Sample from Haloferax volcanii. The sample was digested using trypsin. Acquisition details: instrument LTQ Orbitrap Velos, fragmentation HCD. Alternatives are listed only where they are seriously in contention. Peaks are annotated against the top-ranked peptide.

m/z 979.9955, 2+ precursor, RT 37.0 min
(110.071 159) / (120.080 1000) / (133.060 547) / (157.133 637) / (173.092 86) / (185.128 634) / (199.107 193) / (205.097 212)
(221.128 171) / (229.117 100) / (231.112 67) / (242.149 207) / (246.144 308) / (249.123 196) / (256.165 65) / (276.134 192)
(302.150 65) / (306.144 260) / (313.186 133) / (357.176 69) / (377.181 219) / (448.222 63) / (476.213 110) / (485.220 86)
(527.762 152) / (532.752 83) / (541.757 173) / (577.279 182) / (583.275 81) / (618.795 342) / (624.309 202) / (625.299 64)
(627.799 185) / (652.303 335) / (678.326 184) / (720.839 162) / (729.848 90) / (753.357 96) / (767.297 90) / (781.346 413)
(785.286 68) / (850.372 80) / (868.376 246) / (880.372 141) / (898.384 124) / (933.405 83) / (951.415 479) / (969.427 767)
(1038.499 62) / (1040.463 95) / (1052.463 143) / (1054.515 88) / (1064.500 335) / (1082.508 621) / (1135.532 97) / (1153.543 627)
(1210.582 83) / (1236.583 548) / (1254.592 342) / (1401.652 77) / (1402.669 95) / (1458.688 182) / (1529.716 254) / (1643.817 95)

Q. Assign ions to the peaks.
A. 133.06 [y(1)] | 246.14 [y(2)] | 185.13 [b(2)] | 242.15 [b(3)] | 357.18 [b(4)] | 652.30 [b(7)] | 781.35 [b(8)] | 868.38 [b(9)] | 969.43 [b(10)] | 485.22 [b(10)^2] | 1082.51 [b(11)] | 541.76 [b(11)^2] | 1153.54 [b(12)] | 577.28 [b(12)^2] | 1254.59 [b(13)] | 627.80 [b(13)^2] | 1401.65 [b(14)] | 1458.69 [b(15)] | 729.85 [b(15)^2] | 1529.72 [b(16)] | 229.12 [y(2)-NH3] | 850.37 [b(9)-H2O] | 951.42 [b(10)-H2O] | 476.21 [b(10)-H2O^2] | 1064.50 [b(11)-H2O] | 532.75 [b(11)-H2O^2] | 1135.53 [b(12)-H2O] | 1236.58 [b(13)-H2O] | 618.80 [b(13)-H2O^2] | 720.84 [b(15)-H2O^2] | 157.13 [a(2)] | 624.31 [a(7)] | 1054.52 [a(11)] | 173.09 [internal AT] | 205.10 [internal FG] | 221.13 [internal TF-CO] | 231.11 [internal TF-H2O] | 249.12 [internal TF] | 256.17 [internal AIA] | 276.13 [internal FGA] | 306.14 [internal TFG] | 313.19 [internal GAIA] | 377.18 [internal ATFG] | 110.07 [immonium H] | 120.08 [immonium F]

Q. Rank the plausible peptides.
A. ALGDTGHESTIATFGAIALN
Confidence: very high, 99%

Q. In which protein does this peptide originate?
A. Aldo/keto reductase (JK351_04475, A0A8T5CLV1), residues 5 to 24; it is shared, with other genes numbering 1.

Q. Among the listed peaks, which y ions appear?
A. y1 and y2.

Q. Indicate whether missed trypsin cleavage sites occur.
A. Zero.